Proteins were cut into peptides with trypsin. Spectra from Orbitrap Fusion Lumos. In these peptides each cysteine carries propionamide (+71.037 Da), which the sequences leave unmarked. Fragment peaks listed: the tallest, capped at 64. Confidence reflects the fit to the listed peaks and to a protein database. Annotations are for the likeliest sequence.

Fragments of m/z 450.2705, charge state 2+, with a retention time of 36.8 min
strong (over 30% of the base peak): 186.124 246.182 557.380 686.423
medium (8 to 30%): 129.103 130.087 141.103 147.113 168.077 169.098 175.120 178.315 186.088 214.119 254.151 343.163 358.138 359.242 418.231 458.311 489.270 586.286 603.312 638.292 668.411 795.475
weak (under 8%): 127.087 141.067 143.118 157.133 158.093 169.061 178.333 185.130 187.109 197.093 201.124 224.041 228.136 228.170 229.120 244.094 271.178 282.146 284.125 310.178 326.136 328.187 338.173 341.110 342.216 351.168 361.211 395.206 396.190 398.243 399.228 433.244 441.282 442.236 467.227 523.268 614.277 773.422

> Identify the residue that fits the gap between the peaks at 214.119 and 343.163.
Difference 129.044, in line with glutamate (E) (residue mass 129.043).

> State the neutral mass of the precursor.
Computed: 898.526 Da. Method: (m/z − 1.00728) × 2.

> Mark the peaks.
175.12 -> y1 | 359.24 -> y3 | 458.31 -> y4 | 557.38 -> y5 | 686.42 -> y6 | 214.12 -> b2 | 343.16 -> b3 | 442.24 -> b4 | 158.09 -> y1-NH3 | 271.18 -> y2-NH3 | 342.22 -> y3-NH3 | 441.28 -> y4-NH3 | 668.41 -> y6-H2O | 197.09 -> b2-NH3 | 326.14 -> b3-NH3 | 186.12 -> a2 | 157.13 -> internal AI-CO | 185.13 -> internal AI | 201.12 -> internal VE-CO | 229.12 -> internal VE | 310.18 -> internal VEV-H2O | 328.19 -> internal VEV | 399.23 -> internal EVVA

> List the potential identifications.
NVEVVAIR, probability 99%